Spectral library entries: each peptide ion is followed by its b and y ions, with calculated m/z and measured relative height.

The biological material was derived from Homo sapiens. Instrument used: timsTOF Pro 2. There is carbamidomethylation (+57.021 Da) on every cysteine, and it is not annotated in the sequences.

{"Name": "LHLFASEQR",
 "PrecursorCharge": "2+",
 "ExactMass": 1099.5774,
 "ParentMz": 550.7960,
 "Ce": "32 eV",
 "productMz": [251.150,303.178,364.234,519.252,582.340,590.289,737.358,850.442],
 "y": [55.7,62.3,65.9,59.3,40.1,71.9,100.0,68.8],
 "ann": ["b2","y2","b3","y4","b5","y5","y6","y7"]}

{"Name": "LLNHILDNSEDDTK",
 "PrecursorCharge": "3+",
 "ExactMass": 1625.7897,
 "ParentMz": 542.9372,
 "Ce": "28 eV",
 "productMz": [248.160,363.187,410.240,478.214,478.277,518.725,591.361,607.257,694.289,704.445,740.849,757.360,808.332,923.359,933.515,1020.547,1036.443,1149.527],
 "y": [83.3,83.3,96.9,77.1,61.1,73.4,64.2,53.7,71.0,62.9,74.1,54.3,85.8,53.7,100.0,27.1,42.0,38.3],
 "ann": ["y2","y3","b7^2+","y4","b4","y9^2+","b5","y5","y6","b6","b13^2+","y13^2+","y7","y8","b8","b9","y9","y10"]}

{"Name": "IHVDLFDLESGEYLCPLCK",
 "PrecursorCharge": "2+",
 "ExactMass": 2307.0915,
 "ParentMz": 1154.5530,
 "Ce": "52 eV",
 "productMz": [307.143,465.246,517.280,578.330,677.311,725.398,840.425,1082.552],
 "y": [79.5,38.0,14.5,100.0,46.5,52.0,23.0,45.5],
 "ann": ["y2","b4","y4","b5","y5","b6","b7","b9"]}

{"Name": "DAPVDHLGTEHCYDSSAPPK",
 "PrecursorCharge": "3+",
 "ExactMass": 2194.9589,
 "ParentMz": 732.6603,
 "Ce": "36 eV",
 "productMz": [284.124,341.218,499.287,635.278,696.298,724.809,781.351,805.831,864.410,892.863,906.432,907.394,928.381,1005.455,1024.440,1035.474,1172.533],
 "y": [50.3,79.9,54.2,55.3,44.1,49.7,59.8,100.0,48.0,55.3,14.5,36.9,79.3,55.3,53.1,19.6,27.4],
 "ann": ["b3","y3","y5","b6","y12^2+","y13^2+","y14^2+","b14^2+","y8","b16^2+","b9","y16^2+","b17^2+","y18^2+","y9","b10","b11"]}

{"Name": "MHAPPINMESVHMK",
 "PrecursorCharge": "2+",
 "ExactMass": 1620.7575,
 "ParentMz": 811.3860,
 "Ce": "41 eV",
 "productMz": [269.107,278.153,340.144,415.212,647.333,730.355,761.376,892.417,975.439,1185.575,1282.628,1353.665],
 "y": [63.6,49.0,100.0,40.6,62.9,25.2,50.3,42.7,95.1,39.9,36.4,57.3],
 "ann": ["b2","y2","b3","y3","b6","y6","b7","b8","y8","y10","y11","y12"]}

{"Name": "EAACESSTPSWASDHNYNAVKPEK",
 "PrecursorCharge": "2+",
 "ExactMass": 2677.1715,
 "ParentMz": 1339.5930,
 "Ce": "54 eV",
 "productMz": [501.303,648.229,836.309,948.515,1020.394],
 "y": [81.3,69.1,62.6,100.0,73.8],
 "ann": ["y4","b6","b8","y8","b10"]}